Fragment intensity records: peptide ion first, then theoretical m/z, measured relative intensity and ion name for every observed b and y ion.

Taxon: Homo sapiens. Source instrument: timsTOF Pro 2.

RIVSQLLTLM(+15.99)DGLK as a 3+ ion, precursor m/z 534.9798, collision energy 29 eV
- 317.2183 | 33 y3
- 456.2929 | 85 b4
- 579.2807 | 55 y5
- 584.3515 | 100 b5
- 692.3647 | 45 y6
- 697.4355 | 33 b6
- 793.4124 | 34 y7
- 906.4965 | 79 y8

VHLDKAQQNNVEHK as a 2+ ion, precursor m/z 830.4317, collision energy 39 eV
- 284.1717 | 41 y2
- 350.2187 | 100 b3
- 413.2143 | 12 y3
- 465.2456 | 33 b4
- 512.2827 | 85 y4
- 593.3406 | 11 b5
- 626.3256 | 39 y5
- 664.3777 | 68 b6
- 740.3686 | 11 y6
- 868.4272 | 38 y7
- 996.4857 | 21 y8
- 1067.5228 | 21 y9
- 1148.5807 | 11 b10
- 1195.6178 | 43 y10
- 1310.6448 | 40 y11
- 1376.6917 | 51 b12
- 1423.7288 | 13 y12

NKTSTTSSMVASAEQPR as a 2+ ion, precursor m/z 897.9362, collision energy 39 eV
- 272.1717 | 97 y2
- 400.2303 | 69 y3
- 431.2249 | 69 b4
- 532.2725 | 20 b5
- 600.3100 | 34 y5
- 633.3203 | 51 b6
- 687.3420 | 17 y6
- 720.3522 | 51 b7
- 758.3792 | 42 y7
- 807.3843 | 47 b8
- 857.4476 | 100 y8
- 938.4247 | 85 b9
- 988.4880 | 51 y9
- 1037.4932 | 37 b10
- 1075.5200 | 51 y10
- 1108.5303 | 59 b11
- 1263.5997 | 24 y12
- 1266.5995 | 39 b13
- 1395.6421 | 53 b14
- 1451.6794 | 19 y14
- 1552.7272 | 56 y15

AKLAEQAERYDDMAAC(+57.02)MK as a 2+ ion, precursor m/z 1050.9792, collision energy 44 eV
- 438.1839 | 100 y3
- 509.2210 | 27 y4
- 513.3031 | 36 b5
- 580.2582 | 24 y5
- 711.2986 | 46 y6
- 826.3256 | 23 y7
- 841.4414 | 25 b8
- 1104.4159 | 11 y9
- 1275.6328 | 71 b11
- 1390.6598 | 24 b12
- 1592.7373 | 51 b14

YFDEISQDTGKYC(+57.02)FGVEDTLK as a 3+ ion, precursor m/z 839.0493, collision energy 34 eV
- 311.1390 | 59 b2
- 361.2445 | 27 y3
- 381.2056 | 9 y7++
- 426.1660 | 18 b3
- 476.2715 | 23 y4
- 534.7551 | 40 y9++
- 555.2086 | 63 b4
- 605.3141 | 39 y5
- 668.2926 | 52 b5
- 680.3343 | 26 y11++
- 704.3825 | 29 y6
- 724.3224 | 40 b12++
- 755.3246 | 11 b6
- 759.3689 | 39 y13++
- 761.4039 | 42 y7
- 804.3378 | 19 b13++
- 816.8823 | 66 y14++
- 880.9116 | 100 y15++
- 883.3832 | 39 b7
- 908.4724 | 9 y8
- 924.4276 | 100 y16++
- 980.9697 | 48 y17++
- 998.4102 | 19 b8
- 1045.4910 | 80 y18++
- 1068.5031 | 37 y9
- 1099.4579 | 12 b9
- 1103.0044 | 39 y19++
- 1176.5387 | 9 y20++
- 1231.5664 | 9 y10
- 1284.5742 | 10 b11
- 1416.6827 | 43 y12
- 1447.6376 | 31 b12
- 1632.7574 | 9 y14

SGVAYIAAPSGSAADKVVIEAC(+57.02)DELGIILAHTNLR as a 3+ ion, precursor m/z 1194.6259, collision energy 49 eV
- 478.2296 | 100 b5
- 554.3353 | 43 y10++
- 591.3137 | 56 b6
- 662.3508 | 13 b7
- 733.3879 | 33 b8
- 917.4727 | 14 b10
- 937.5578 | 28 y8
- 1050.6418 | 58 y9
- 1203.6005 | 18 b14
- 1238.1072 | 33 b25++
- 1349.7899 | 13 y12
- 1425.2449 | 41 y27++
- 1460.7634 | 28 y28++
- 1496.2820 | 42 y29++
- 1552.8241 | 35 y30++

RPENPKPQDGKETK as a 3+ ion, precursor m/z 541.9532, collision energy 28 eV
- 248.1605 | 100 y2
- 377.2031 | 76 y3
- 383.2037 | 39 b3
- 451.7325 | 19 y8++
- 497.2467 | 64 b4
- 594.2994 | 36 b5
- 688.8495 | 68 b12++
- 722.3944 | 20 b6
- 902.4578 | 78 y8
- 1030.5527 | 19 y9

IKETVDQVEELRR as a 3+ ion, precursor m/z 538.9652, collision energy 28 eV
- 242.1863 | 22 b2
- 287.1770 | 27 y4++
- 351.6983 | 12 y5++
- 371.2289 | 7 b3
- 401.2325 | 9 y6++
- 457.2531 | 3 b8++
- 465.2618 | 40 y7++
- 522.7753 | 21 y8++
- 572.3094 | 3 y9++
- 573.3467 | 13 y4
- 622.8333 | 36 y10++
- 686.3719 | 7 b6
- 687.3546 | 100 y11++
- 702.3893 | 31 y5
- 751.4021 | 19 y12++

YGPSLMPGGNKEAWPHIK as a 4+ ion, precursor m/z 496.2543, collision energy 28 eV
- 260.1969 | 72 y2
- 397.2558 | 32 y3
- 494.3085 | 100 y4
- 518.2609 | 20 b5
- 618.8278 | 57 y11++
- 667.3542 | 12 y12++
- 680.3879 | 31 y5
- 751.4250 | 10 y6
- 881.4589 | 52 y16++
- 1179.6270 | 12 y10

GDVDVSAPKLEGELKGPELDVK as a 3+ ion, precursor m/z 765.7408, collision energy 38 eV
- 246.1812 | 73 y2
- 272.1241 | 50 b3
- 387.1510 | 29 b4
- 474.2922 | 33 y4
- 486.2195 | 88 b5
- 573.2515 | 100 b6
- 757.4091 | 33 y7
- 769.9067 | 18 b15++
- 798.4174 | 13 b16++
- 826.4669 | 90 y15++
- 905.5015 | 12 y17++
- 955.0356 | 15 y18++
- 1012.5491 | 27 y19++
- 1111.5630 | 33 b11
- 1297.6271 | 15 b13

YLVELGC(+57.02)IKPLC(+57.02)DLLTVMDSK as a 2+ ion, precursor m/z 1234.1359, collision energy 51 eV
- 277.1547 | 42 b2
- 680.3284 | 100 y6
- 1076.5809 | 19 b9
- 1391.6909 | 68 y12
- 1519.7859 | 43 y13